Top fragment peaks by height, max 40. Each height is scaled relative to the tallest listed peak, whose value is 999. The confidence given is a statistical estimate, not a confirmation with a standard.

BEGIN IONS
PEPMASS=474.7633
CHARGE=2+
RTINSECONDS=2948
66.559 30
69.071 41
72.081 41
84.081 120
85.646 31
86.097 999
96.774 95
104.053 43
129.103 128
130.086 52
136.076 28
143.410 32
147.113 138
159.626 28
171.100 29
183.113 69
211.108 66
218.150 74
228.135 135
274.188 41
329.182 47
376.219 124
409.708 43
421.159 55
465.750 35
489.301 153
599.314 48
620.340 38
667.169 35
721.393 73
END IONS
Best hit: INTMISAAK (very high)
PTMs: none
Chemical formula: C40H73N11O13S
Bonds covered: 6 of 8
Source protein: Peptidoglycan endopeptidase LytF (lytF, O07532)
Protein positions: 373-381
Organism: Bacillus subtilis
Precursor neutral mass: 947.512 Da
Order not fixed by the main ion series: I1-N2, S6-A7
Peak identities:
mz,ion
84.081,immonium K-NH3
86.097,immonium L/I
104.053,immonium M
129.103,y1-H2O
130.086,y1-NH3
147.113,y1
211.108,b2-NH3
218.150,y2
228.135,b2
329.182,b3
376.219,y4
409.708,y8-NH3(2+)
465.750,p-H2O(2+)
489.301,y5
620.340,y6
721.393,y7

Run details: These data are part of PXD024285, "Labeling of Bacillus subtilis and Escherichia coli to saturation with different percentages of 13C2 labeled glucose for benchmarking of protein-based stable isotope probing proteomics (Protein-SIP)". The study's record names Escherichia coli and Bacillus subtilis subsp. subtilis 6051-HGW. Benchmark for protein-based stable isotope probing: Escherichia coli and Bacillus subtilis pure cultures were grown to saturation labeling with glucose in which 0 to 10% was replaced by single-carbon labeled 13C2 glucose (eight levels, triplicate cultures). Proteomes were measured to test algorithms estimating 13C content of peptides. Experimental condition: strain: ATCC 6051; material: cells; medium: Bacillus minimal medium with glucose; treatment: glucose-2-13C labeling; dose: 0% 13C2 glucose (natural abundance). enzyme=trypsin. Acquisition: HCD on Q Exactive Plus.